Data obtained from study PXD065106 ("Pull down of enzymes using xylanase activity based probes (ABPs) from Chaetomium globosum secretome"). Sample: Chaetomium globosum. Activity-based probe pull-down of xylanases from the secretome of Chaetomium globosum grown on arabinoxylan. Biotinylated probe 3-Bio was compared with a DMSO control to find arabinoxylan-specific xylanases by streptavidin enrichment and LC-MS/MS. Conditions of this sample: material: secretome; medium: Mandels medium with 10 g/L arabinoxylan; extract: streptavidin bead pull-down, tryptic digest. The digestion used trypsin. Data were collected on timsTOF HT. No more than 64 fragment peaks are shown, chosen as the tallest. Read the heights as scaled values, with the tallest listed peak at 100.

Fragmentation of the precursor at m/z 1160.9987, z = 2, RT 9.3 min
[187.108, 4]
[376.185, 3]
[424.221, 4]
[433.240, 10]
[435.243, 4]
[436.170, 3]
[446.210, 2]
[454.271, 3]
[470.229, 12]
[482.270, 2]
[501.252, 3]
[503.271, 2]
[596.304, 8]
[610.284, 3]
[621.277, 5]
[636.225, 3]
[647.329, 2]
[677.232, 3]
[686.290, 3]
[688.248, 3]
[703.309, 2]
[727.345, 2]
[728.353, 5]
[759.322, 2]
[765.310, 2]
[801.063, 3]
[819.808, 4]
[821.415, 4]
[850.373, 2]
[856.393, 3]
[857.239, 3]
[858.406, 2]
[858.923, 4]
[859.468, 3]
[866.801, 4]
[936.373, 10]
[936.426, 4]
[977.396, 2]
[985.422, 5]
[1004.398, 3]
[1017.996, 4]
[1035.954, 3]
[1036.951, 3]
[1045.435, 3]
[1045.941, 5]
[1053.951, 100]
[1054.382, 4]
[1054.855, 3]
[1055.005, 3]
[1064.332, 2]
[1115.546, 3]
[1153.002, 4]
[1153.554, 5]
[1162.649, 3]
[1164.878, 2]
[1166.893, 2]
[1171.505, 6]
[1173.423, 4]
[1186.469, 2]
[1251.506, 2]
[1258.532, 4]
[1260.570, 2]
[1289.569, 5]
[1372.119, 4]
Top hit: DVPGLSDSEYSWEEMYTGQK
Confidence: 0.90
Chemical formula: C101H145N23O38S
Theoretical neutral mass: 2319.9842 Da
Error: -0.6 ppm
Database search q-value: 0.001
From protein: Alpha-galactosidase (CHGG_10627, Q2GN27)
Precursor neutral mass: 2319.983 Da
Interpreted peaks:
187.108 a2
433.240 y4
482.270 b5
596.304 y5
727.345 y6
856.393 y7
985.422 y8
1045.435 b10-H2O
1053.951 y18++
1171.505 y9
1258.532 y10